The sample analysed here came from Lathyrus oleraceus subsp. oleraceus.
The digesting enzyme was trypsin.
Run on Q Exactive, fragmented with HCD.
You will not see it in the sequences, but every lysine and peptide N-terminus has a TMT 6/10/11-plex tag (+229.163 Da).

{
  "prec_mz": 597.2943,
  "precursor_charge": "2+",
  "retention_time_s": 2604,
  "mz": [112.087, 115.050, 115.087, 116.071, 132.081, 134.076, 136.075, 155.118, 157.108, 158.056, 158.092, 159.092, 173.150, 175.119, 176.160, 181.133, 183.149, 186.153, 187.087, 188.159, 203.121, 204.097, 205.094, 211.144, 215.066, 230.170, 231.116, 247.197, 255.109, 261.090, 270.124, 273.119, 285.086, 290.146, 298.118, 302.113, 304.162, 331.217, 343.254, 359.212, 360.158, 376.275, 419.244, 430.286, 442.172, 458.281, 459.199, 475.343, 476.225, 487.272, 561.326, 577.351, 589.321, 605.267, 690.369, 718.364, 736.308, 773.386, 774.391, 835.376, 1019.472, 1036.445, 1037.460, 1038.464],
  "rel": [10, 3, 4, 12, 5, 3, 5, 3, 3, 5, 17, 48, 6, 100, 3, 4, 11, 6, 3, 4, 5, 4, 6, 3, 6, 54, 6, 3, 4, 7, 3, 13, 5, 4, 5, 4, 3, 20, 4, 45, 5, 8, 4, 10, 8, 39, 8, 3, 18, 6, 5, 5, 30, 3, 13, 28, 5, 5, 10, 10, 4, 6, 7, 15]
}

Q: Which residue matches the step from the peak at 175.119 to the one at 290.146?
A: A gap of 115.027 fits aspartate (D), residue mass 115.027.

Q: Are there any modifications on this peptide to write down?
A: No modification to report.

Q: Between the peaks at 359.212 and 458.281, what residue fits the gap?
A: The peaks are 99.069 apart, matching valine (V) with residue mass 99.068.

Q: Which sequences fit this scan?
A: EVMEWDR
P(correct): 99%
Other contenders: none in contention

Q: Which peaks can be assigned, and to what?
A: 112.087 -> imm(R-NH3), 157.108 -> y1-H2O, 158.092 -> y1-NH3, 159.092 -> imm(W), 175.119 -> y1, 203.121 -> internal-VM-CO, 230.170 -> whole tag, 231.116 -> internal-VM, 261.090 -> internal-ME, 273.119 -> y2-NH3, 290.146 -> y2, 302.113 -> internal-WD, 331.217 -> a1, 359.212 -> b1, 360.158 -> internal-VME, 430.286 -> a2, 458.281 -> b2, 459.199 -> y3-NH3, 476.225 -> y3, 561.326 -> a3, 589.321 -> b3, 605.267 -> y4, 690.369 -> a4, 718.364 -> b4, 736.308 -> y5, 835.376 -> y6, 1019.472 -> b6